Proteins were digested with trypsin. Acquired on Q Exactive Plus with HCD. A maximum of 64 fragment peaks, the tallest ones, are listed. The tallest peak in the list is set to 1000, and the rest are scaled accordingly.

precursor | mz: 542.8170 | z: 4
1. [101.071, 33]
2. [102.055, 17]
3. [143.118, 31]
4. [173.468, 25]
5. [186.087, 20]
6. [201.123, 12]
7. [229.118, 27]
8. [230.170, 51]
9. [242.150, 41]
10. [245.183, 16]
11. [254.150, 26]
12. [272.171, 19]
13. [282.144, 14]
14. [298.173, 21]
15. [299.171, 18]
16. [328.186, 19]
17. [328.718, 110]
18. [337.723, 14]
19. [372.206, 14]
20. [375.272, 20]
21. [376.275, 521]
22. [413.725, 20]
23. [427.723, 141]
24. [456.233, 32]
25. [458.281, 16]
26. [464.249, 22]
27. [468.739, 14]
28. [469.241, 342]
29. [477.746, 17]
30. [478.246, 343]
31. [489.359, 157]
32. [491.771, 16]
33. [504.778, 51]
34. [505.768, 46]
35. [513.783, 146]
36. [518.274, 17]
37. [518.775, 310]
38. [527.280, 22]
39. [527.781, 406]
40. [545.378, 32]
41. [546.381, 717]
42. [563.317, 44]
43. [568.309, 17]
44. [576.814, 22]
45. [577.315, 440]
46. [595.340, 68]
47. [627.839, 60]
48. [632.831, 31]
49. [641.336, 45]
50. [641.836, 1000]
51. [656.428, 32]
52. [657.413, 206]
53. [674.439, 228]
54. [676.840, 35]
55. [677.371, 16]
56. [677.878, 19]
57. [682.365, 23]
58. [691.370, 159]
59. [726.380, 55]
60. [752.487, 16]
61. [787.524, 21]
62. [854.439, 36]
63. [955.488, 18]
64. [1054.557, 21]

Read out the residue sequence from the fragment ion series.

The precursor, m/z 542.8170 with charge state 4+, has neutral mass 2167.239 Da.

y ions, from the C-terminus, starting at water plus a proton (19.018):
y1 376.275: +357.257 = K(+229.16)
y2 489.359: +113.084 = L/I
y3 546.381: +57.022 = G
y4 674.439: +128.058 = Q
y5 787.524: +113.085 = L/I
Remainder from the last y ion to MH+: 1380.72 = a gap of unknown composition

b series, N-terminal end first, starting from the mass of a proton (1.007):
b2 458.281: +457.274 = a gap (could be D + L/I, or E + V, or M + P, after taking off the terminal +229.16, in either order)
b3 595.340: +137.059 = H
b4 726.380: +131.040 = M
b5 854.439: +128.059 = Q
b6 955.488: +101.049 = T
b7 1054.557: +99.069 = V

The complement of y 787.524 lies 327.17 from b 1054.557: a gap of unknown composition

Putting the steps together: {457.274}HMQTV{327.17}LQGLK(tmt). This is not a full sequence. Each L may be isoleucine.

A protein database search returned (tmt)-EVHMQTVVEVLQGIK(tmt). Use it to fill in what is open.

Gap 457.274 -> (tmt)-EV (457.274)
Gap 327.17 -> VEV (327.179)
Calculated mass 2167.244 Da; observed 2167.239 Da.

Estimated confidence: 0.99
Ion assignments: y1 (376.28), y2 (489.36), y2^2 (245.18), y3 (546.38), y4 (674.44), y4^2 (337.72), y5 (787.52), b2 (458.28), b3 (595.34), b3^2 (298.17), b4 (726.38), b5 (854.44), b5^2 (427.72), b6 (955.49), b6^2 (478.25), b7 (1054.56), b7^2 (527.78), b8^2 (577.32), b9^2 (641.84), b10^2 (691.37), y4-H2O (656.43), y4-NH3 (657.41), b6-H2O^2 (469.24), b7-H2O^2 (518.78), b8-H2O^2 (568.31), b9-H2O^2 (632.83), b10-H2O^2 (682.37), internal QG (186.09), internal TV (201.12), internal VE (229.12), internal LQ (242.15), internal LQG (299.17), internal VVE (328.19), imm(Q) (101.07), imm(E) (102.06), cleaved tag (230.17)